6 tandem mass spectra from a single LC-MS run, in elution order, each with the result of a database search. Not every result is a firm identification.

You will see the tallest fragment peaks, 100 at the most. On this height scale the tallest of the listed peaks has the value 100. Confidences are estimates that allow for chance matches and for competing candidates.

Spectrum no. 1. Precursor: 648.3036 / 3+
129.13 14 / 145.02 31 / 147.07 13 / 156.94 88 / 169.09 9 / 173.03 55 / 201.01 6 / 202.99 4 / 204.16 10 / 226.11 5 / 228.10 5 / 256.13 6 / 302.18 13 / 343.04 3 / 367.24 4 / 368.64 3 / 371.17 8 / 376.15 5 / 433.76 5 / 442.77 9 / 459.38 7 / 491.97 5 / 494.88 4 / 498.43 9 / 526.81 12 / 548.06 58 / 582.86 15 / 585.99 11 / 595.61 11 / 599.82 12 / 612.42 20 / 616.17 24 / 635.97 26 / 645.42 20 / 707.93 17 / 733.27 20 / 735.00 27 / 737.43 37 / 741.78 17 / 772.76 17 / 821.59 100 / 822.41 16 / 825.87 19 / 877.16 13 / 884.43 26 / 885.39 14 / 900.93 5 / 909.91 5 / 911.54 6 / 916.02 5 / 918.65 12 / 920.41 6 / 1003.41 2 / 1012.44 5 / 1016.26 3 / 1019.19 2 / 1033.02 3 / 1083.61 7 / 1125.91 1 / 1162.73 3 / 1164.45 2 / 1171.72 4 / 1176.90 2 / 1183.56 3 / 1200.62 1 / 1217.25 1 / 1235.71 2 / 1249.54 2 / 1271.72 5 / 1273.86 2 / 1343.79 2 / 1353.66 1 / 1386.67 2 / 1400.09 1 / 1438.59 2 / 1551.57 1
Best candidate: TAEPASDTSAQPKGPEGN[+0.9840]GK (confidence 0.95)
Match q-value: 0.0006
Order not fixed by the main ion series: T1-A2, P12-P15, G17-N18
Annotated peaks: [(129.13, "y1-H2O"), (145.02, "a2"), (147.07, "y1"), (173.03, "b2"), (204.16, "y2"), (302.18, "b3"), (371.17, "a4"), (376.15, "y4"), (442.77, "y9^2"), (491.97, "y15^3"), (548.06, "y17^3"), (585.99, "y12^2"), (737.43, "y15^2"), (772.76, "y16^2"), (821.59, "y17^2"), (877.16, "y18-H2O^2"), (884.43, "y9"), (885.39, "y9 iso1"), (1012.44, "y10"), (1083.61, "y11"), (1271.72, "y13"), (1386.67, "y14"), (1438.59, "b15")]

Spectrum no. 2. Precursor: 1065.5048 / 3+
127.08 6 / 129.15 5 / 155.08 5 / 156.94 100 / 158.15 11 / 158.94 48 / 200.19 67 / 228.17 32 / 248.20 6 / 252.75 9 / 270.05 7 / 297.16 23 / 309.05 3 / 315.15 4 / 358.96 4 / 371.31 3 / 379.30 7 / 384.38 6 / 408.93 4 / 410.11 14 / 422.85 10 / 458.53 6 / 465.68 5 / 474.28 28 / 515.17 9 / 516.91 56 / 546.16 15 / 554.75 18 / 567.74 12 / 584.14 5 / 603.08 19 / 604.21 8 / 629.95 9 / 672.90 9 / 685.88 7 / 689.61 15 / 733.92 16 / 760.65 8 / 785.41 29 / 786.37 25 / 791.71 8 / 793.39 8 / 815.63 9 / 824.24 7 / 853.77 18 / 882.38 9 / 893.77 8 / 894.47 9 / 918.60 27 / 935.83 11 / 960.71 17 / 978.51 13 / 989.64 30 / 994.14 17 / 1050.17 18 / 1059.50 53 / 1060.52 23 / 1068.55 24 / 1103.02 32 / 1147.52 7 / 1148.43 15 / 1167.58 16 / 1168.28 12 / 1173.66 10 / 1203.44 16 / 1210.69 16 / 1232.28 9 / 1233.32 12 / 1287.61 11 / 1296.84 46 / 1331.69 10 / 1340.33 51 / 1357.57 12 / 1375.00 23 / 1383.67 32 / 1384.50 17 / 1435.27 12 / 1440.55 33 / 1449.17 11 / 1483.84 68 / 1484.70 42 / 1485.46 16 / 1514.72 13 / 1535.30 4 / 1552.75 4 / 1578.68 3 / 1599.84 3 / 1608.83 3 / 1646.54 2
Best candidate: NISLSSEEEAEGLAGHPRVAPQQCSEPETK via the M+1 peak (confidence 0.99)
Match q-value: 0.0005
Order not fixed by the main ion series: N1-I2, A10-A14, P17-Q23, C24-E26, P27-E28, T29-K30
Annotated peaks: [(129.15, "y1-H2O"), (200.19, "a2"), (228.17, "b2"), (248.20, "y2"), (297.16, "b3-H2O"), (315.15, "b3"), (474.28, "y4"), (515.17, "b5"), (785.41, "y14^2"), (793.39, "y7"), (853.77, "y15^2"), (882.38, "y16^2"), (893.77, "y25^3"), (960.71, "y27^3"), (994.14, "y19-H2O^2"), (1059.50, "prec-H2O^3"), (1103.02, "y21^2"), (1167.58, "y22^2"), (1232.28, "y23^2"), (1296.84, "y24^2"), (1340.33, "y25^2"), (1383.67, "y26^2"), (1440.55, "y27^2"), (1483.84, "y28^2"), (1552.75, "y14-NH3")]

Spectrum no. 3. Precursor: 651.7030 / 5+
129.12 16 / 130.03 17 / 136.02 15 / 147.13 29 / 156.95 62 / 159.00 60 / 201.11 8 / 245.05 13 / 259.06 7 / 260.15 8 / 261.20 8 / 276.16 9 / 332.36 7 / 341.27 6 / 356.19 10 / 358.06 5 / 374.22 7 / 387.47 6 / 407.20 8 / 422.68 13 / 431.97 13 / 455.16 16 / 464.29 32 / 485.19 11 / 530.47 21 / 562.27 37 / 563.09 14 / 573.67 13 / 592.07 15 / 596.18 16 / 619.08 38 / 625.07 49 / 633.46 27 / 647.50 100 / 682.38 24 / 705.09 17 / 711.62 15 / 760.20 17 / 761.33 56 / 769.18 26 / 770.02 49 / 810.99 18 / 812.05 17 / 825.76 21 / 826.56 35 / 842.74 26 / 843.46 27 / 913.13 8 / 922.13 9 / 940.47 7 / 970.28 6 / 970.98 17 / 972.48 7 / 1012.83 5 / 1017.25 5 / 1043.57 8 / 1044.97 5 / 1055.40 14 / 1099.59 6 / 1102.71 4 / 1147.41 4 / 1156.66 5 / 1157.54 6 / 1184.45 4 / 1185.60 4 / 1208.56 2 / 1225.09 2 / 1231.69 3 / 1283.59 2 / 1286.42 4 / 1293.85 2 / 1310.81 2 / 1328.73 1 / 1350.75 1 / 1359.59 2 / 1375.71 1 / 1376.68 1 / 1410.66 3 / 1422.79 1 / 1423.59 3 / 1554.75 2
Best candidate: RYVSGKRPDYAPMESSDEEDEEFQFIK via the M+2 peak (confidence 0.99)
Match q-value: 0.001
Order not fixed by the main ion series: R1-D9, Y10-A11, P12-M13, D17-E18, F23-Q24
Annotated peaks: [(129.12, "a1 or y1-H2O"), (130.03, "y1-NH3"), (136.02, "immonium Y"), (147.13, "y1"), (260.15, "y2"), (407.20, "y3"), (530.47, "b9^2"), (647.50, "b11^2 or b17^3"), (682.38, "y5"), (761.33, "b13^2"), (825.76, "b14^2"), (913.13, "b16^2"), (940.47, "y7"), (1055.40, "y8"), (1099.59, "b19^2"), (1184.45, "y9"), (1286.42, "b22^2"), (1293.85, "b11"), (1410.66, "y11-H2O"), (1423.59, "b24^2")]

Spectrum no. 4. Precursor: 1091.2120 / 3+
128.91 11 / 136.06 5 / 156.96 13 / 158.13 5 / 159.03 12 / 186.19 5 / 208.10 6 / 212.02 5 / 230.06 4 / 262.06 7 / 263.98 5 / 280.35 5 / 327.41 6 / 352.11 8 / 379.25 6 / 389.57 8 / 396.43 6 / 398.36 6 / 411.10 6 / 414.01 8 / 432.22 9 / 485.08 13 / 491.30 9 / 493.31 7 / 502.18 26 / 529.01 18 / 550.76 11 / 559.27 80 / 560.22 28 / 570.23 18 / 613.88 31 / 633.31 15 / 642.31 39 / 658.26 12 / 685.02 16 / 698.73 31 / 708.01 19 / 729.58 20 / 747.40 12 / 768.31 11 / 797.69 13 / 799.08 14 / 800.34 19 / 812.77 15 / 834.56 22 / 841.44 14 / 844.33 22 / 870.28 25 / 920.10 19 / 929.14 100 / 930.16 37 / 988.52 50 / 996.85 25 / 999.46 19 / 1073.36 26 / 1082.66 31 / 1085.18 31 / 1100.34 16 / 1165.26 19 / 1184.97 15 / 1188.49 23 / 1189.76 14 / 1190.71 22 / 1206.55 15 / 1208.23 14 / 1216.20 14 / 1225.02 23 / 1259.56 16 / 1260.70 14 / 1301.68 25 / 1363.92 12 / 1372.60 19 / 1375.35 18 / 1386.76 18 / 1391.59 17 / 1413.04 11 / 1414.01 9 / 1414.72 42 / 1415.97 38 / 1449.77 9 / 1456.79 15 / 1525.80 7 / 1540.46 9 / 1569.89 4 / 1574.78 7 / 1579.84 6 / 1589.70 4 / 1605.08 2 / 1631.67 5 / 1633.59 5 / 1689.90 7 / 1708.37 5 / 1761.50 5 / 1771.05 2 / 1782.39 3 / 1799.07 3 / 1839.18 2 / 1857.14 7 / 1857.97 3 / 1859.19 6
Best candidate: RVTAAEATAETGSGLPGAGSDLAVTGSDAVGPGSGGK (confidence 0.90)
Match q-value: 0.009
Order not fixed by the main ion series: R1-T8, A9-L15, P16-G17, S20-D21, V24-T25, G26-S27, P32-K37
Annotated peaks: [(186.19, "y2-H2O"), (280.35, "y7^2"), (411.10, "b4-NH3"), (502.18, "y6"), (559.27, "y7"), (560.22, "y7 iso1"), (658.26, "y8"), (729.58, "y9"), (800.34, "b8"), (844.33, "y10"), (920.10, "y22-H2O^2"), (929.14, "y22^2"), (988.52, "y12"), (1085.18, "prec-H2O^3"), (1188.49, "y14"), (1259.56, "y15"), (1260.70, "y15 iso1"), (1372.60, "y16"), (1525.80, "b35-H2O^2"), (1569.89, "b17"), (1574.78, "y18"), (1631.67, "y19")]

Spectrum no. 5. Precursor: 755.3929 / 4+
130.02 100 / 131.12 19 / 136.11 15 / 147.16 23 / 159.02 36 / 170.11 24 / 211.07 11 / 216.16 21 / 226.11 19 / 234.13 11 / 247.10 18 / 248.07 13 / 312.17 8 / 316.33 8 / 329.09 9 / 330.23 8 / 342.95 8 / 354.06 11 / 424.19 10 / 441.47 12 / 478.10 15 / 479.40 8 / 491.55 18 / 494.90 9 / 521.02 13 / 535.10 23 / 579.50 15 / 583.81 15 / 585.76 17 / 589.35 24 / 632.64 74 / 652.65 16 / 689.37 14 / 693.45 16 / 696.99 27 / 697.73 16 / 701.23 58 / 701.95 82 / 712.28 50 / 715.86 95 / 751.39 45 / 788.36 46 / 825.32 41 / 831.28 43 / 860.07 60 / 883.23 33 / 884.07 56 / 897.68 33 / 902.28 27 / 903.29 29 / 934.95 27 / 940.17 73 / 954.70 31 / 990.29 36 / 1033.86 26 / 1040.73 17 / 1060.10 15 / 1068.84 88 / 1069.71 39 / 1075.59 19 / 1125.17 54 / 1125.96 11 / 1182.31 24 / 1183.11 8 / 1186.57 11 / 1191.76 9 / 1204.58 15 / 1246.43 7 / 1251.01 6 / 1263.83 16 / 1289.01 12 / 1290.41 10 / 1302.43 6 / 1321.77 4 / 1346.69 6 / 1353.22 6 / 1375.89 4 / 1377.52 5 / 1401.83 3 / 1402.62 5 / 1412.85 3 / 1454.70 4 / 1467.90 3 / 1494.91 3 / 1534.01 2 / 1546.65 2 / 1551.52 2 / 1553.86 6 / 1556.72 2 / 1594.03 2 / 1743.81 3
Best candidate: SAGPQSQLLASVIAEKSRSPSTESQLMSK via the M+1 peak (confidence 0.80)
Annotated peaks: [(147.16, "y1"), (159.02, "b2"), (216.16, "b3 or y2-H2O"), (234.13, "y2"), (424.19, "b5-NH3"), (478.10, "y4"), (521.02, "b11^2"), (589.35, "y5-NH3 or y16^3"), (689.37, "y19^3"), (693.45, "y6"), (788.36, "y22^3"), (860.07, "y24^3"), (883.23, "y16^2"), (934.95, "y26^3"), (940.17, "y17^2"), (1040.73, "b11"), (1068.84, "y20^2"), (1125.17, "y21^2"), (1289.01, "y24^2"), (1353.22, "y25^2"), (1401.83, "y26^2")]

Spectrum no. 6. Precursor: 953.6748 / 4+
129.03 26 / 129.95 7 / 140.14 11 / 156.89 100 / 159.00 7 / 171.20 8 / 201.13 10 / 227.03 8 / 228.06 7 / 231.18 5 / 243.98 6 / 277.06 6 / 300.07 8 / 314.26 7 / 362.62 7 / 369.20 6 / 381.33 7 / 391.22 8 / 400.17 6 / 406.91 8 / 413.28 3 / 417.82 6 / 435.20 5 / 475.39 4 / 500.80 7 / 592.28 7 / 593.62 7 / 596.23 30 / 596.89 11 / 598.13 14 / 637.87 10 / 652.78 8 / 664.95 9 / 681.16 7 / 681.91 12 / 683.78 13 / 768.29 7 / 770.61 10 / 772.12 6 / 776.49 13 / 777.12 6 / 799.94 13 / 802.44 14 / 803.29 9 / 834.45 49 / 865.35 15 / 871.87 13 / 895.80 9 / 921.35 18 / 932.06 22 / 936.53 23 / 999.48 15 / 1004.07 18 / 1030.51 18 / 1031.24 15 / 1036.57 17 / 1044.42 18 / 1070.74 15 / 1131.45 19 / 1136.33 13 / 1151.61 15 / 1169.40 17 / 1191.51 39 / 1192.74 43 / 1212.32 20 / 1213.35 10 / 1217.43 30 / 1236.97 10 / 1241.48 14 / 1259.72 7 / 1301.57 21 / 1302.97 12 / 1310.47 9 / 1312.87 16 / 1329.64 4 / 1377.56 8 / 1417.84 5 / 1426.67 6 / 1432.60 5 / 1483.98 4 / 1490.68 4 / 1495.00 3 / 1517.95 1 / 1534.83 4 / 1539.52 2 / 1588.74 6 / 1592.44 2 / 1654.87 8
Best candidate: DLKGPSSQEDESGGLEDSPDRGACSTPEMPQFESVK via the M+2 peak (confidence 0.90)
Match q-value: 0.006
Order not fixed by the main ion series: D1-S6, S7-E11, S12-G14, L15-S25, P27-M29, Q31-K36
Annotated peaks: [(129.03, "y1-H2O"), (201.13, "a2"), (300.07, "b6^2"), (369.20, "y6^2"), (417.82, "y7^2"), (592.28, "y5-NH3"), (596.23, "y10^2"), (598.13, "b6"), (834.45, "y7"), (1169.40, "b11-NH3"), (1191.51, "y10"), (1212.32, "y22^2"), (1259.72, "b25^2"), (1310.47, "b26^2"), (1312.87, "y25^2")]

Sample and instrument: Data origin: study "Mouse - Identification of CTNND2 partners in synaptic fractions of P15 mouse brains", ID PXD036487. The specimen is from Mus musculus. Sample conditions: strain: Swiss; material: brain synaptic membrane fraction; time: postnatal day 15. Peptides were generated by digestion with trypsin. Instrument used: Orbitrap Fusion. Fragmentation used: HCD. Fragment m/z values are accurate only to about 0.5.